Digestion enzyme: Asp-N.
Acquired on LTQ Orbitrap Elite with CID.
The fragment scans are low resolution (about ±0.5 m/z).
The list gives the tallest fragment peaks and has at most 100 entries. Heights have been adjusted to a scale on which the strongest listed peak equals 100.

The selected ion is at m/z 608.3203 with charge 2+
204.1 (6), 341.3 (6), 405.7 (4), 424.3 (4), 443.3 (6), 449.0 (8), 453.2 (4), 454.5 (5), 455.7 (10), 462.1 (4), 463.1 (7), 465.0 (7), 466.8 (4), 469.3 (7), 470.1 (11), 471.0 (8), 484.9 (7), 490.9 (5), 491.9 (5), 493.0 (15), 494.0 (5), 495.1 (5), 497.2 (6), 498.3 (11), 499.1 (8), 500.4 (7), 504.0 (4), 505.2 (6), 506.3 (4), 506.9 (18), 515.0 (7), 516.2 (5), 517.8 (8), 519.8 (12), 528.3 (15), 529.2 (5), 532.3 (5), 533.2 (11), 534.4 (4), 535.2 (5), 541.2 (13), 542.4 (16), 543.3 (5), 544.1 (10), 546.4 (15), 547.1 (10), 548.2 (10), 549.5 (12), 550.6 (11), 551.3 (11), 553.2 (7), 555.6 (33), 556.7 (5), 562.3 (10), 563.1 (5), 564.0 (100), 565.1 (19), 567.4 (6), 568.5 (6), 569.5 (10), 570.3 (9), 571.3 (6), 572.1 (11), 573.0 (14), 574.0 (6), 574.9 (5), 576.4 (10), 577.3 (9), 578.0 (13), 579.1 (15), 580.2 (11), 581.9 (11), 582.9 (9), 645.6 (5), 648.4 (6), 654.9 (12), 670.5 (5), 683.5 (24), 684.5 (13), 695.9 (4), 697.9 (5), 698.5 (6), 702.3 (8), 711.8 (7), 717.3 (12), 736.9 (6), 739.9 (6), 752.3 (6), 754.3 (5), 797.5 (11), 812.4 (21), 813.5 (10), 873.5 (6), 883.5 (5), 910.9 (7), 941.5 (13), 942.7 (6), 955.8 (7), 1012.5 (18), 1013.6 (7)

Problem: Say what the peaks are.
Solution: 204.1 (y2) | 506.9 (b9++) | 533.2 (y5) | 534.4 (y5 isotope) | 553.2 (b5-NH3) | 564.0 (b10++) | 683.5 (b6) | 684.5 (b6 isotope) | 717.3 (y7) | 812.4 (b7) | 813.5 (b7 isotope) | 941.5 (b8) | 942.7 (b8 isotope) | 1012.5 (b9) | 1013.6 (b9 isotope)

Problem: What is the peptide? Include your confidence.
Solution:
#1 DKVRALEEANA (confidence 0.99)